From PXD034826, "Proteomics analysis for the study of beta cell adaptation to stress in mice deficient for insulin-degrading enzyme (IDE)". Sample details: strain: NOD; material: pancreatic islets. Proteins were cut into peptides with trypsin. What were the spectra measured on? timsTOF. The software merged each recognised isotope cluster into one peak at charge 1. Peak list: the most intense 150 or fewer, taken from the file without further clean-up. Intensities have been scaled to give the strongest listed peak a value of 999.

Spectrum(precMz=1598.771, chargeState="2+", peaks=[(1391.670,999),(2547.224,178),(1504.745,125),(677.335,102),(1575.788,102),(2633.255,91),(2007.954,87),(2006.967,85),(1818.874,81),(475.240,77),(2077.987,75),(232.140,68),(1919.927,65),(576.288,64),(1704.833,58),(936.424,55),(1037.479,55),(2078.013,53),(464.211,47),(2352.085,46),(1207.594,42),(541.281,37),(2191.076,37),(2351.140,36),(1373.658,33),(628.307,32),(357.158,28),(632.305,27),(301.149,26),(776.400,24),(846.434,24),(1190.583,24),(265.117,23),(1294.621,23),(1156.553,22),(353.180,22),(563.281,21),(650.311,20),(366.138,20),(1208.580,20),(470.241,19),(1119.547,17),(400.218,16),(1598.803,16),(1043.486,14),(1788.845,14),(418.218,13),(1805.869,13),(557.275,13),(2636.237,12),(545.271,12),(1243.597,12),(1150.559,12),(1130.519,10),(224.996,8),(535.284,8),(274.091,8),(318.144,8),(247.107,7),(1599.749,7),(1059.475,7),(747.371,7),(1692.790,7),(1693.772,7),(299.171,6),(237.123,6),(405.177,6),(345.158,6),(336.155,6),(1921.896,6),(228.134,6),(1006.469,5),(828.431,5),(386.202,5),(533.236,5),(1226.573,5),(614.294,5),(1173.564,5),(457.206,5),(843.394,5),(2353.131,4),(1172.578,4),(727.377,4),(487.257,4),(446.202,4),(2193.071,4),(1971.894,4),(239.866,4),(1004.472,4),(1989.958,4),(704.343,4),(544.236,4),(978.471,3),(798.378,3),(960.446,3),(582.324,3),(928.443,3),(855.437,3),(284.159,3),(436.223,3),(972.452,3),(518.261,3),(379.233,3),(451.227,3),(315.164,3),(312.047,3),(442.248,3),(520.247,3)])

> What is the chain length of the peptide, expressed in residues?
Number of residues: 30.

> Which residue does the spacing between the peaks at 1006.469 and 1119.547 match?
They sit 113.078 apart, and that matches leucine or isoleucine (L/I) (residue mass 113.084).

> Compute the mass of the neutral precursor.
Multiplying (m/z − 1.00728) by 2 gives a neutral mass of 3195.527 Da.

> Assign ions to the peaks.
y2 (232.140), y3 (418.218), y4 (475.240), y5 (576.288), y6 (677.335), y7 (776.400), y8 (936.424), y9 (1037.479), y10 (1150.559), y11 (1207.594), y12 (1294.621), y13 (1391.670), y14 (1504.745), y15 (1575.788), y16 (1704.833), y17 (1818.874), y18 (1919.927), y19 (2006.967), y20 (2077.987), y21 (2191.076), y24 (2547.224), b2 (265.117), b3 (336.155), b4 (464.211), b5 (563.281), b6 (650.311), b7 (747.371), b8 (846.434), b9 (1006.469), b10 (1119.547), b11 (1190.583), b16 (1692.790), b17 (1805.869), b19 (1989.958), y13-18 (1373.658), b2-18 (247.107), b3-18 (318.144), b4-18 (446.202), b5-18 (545.271), b6-18 (632.305), b8-18 (828.431), b11-18 (1172.578), b11-17 (1173.564), b17-17 (1788.845), a2 (237.123), a5 (535.284), a9 (978.471), internal QV (228.134), internal VSP (284.159), internal AQV (299.171), internal TAQ (301.149), internal QVS (315.164), internal C(cam)LA (345.158), internal PVC(cam) (357.158), internal AQVS (386.202), internal TAQV (400.218), internal PVC(cam)L (470.241), internal PVC(cam)LA (541.281), internal PVC(cam)LAS (628.307), y19 isotope (2007.954)

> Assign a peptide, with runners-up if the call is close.
YTAQVSPVC(cam)LASTNEALPSGLTC(cam)VTTGWGR (confident, 99%)

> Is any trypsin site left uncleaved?
The peptide contains none.

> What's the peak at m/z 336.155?
mz=336.155; ion=b3; description=the first 3 residues (YTA), charge 1+

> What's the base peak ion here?
m/z: 1391.670 | Ion: y13 | Description: the last 13 residues (PSGLTCVTTGWGR), charge 1+

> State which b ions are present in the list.
b2, b3, b4, b5, b6, b7, b8, b9, b10, b11, b16, b17 and b19.